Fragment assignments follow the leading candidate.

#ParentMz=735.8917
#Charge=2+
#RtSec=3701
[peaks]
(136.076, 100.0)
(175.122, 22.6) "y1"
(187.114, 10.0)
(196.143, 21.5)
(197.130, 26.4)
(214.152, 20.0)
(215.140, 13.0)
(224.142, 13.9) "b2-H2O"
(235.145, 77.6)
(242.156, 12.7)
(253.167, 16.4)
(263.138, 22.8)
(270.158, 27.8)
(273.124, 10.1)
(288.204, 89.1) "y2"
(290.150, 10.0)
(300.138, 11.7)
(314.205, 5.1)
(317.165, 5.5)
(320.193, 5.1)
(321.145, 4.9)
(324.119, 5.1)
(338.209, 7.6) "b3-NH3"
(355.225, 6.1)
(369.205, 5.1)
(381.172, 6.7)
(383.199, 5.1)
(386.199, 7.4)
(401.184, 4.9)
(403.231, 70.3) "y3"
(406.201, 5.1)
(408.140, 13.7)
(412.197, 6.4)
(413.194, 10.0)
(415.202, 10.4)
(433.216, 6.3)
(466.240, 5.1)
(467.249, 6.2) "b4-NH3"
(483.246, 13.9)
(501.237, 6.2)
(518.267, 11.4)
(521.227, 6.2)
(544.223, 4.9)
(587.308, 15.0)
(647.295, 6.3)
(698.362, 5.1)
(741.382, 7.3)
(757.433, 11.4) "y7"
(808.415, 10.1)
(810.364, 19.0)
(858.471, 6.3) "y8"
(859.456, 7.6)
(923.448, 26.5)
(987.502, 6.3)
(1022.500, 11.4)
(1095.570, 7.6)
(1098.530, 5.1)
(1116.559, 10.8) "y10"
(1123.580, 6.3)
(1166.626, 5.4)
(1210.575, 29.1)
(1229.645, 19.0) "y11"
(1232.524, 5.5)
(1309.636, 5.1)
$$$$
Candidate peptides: {"QLLEETGISPDLR": "99%"}
Modifications: none; Molecular formula: C63H107N17O23; Error: -2.5 ppm; Share of listed intensity explained: 26%; Bonds covered: 7 of 12; From protein: Small ribosomal subunit protein uS13 (rpsM, Q8NSV6); Position in protein: 32-44; Species: Corynebacterium glutamicum; Measured neutral mass: 1469.769 Da; Stretches of unproven order: Q1-L2, G7-P10

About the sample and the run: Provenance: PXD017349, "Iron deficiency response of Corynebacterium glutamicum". The sample under study is from Corynebacterium glutamicum ATCC 13032. Sample details: strain: ATCC 13032; genotype: wild type; material: cells; medium: glucose minimal medium; time: late exponential phase; treatment: regular iron; dose: 36 µM iron. Protease for the digest: trypsin. Spectra were acquired on TripleTOF 6600.